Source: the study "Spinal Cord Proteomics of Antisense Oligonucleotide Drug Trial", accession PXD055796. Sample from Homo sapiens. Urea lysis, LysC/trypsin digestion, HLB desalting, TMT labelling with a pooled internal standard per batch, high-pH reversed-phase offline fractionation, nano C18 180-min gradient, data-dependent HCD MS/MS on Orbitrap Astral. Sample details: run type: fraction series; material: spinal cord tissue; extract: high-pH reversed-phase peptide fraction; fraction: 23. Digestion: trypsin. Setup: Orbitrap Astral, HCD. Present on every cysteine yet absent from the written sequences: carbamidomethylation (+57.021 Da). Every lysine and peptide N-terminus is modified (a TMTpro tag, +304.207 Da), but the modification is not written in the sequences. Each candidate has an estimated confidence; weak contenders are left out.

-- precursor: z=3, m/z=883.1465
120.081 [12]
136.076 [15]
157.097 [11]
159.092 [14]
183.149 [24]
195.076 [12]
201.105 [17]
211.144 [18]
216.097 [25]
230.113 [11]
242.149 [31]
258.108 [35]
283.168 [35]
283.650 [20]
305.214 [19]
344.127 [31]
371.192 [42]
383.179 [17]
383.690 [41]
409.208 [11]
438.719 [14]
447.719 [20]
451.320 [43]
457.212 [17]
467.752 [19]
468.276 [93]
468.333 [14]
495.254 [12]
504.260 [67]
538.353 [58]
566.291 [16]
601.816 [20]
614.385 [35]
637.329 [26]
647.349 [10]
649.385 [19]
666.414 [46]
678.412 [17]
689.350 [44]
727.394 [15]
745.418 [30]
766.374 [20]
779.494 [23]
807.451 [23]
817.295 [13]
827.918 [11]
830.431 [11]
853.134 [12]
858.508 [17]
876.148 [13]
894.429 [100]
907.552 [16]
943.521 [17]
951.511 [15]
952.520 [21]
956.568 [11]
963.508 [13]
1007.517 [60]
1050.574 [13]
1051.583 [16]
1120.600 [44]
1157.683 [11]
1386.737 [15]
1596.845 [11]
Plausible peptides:
  NM[Oxidation]AEQIIQEIYSQIQSK: near certain
Modified residues: oxidation on M2
Elemental formula: C103[13C]14H193N25[15N]4O37S
Calculated monoisotopic mass: 2646.4184 Da
Share of listed intensity explained: 36%
Bond coverage: 11 of 16
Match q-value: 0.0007
From protein: Transketolase (TKT, P29401)
Position in protein: 265-281
Measured neutral mass: 2646.418 Da
Marked peaks: 136.076 imm(Y) | 305.214 tag ion | 371.192 int(EQI) | 451.320 y1 | 538.353 y2 | 566.291 b2 | 637.329 b3 | 649.385 y3-NH3 | 666.414 y3 | 766.374 b4 | 779.494 y4 | 830.431 b5-CH4SO | 894.429 b5 | 907.552 y5 | 943.521 b6-CH4SO | 1007.517 b6 | 1120.600 b7
Looks chimeric with: YPLESGVPLPSPMDLMYK, charge 3, m/z 882.48; its peaks: 614.385 y2 | 678.412 b3 | 858.508 y4 | 951.511 b6 | 1050.574 b7